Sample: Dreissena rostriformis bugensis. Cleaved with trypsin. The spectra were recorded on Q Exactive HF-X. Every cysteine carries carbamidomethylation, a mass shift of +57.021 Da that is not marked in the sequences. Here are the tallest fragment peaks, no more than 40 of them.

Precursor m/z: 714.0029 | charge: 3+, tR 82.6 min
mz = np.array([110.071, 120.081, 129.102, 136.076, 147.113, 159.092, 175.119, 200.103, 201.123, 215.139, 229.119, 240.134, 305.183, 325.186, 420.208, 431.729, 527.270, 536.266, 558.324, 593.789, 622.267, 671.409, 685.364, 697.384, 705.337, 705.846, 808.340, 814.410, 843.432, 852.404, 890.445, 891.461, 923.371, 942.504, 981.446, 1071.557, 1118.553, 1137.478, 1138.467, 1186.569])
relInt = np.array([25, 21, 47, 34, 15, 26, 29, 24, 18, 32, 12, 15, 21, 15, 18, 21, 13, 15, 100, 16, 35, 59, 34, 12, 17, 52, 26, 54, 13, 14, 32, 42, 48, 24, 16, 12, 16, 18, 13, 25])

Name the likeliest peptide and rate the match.
AQQAHTGPVLDVDWSDDGTK
Estimated confidence: 0.99

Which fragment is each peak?
m/z 110.071: immonium H
m/z 129.102: y1-H2O
m/z 147.113: y1
m/z 159.092: immonium W
m/z 200.103: b2
m/z 305.183: y3
m/z 420.208: y4
m/z 536.266: b5
m/z 622.267: y6
m/z 808.340: y7
m/z 890.445: b9
m/z 923.371: y8
m/z 1118.553: b11
m/z 1137.478: y10
Looks chimeric with: ELDEKEYFSLR, 2+, precursor 714.85. Ions: y1 175.119, y5 685.364, y6 814.410, y7 942.504, y9 1186.569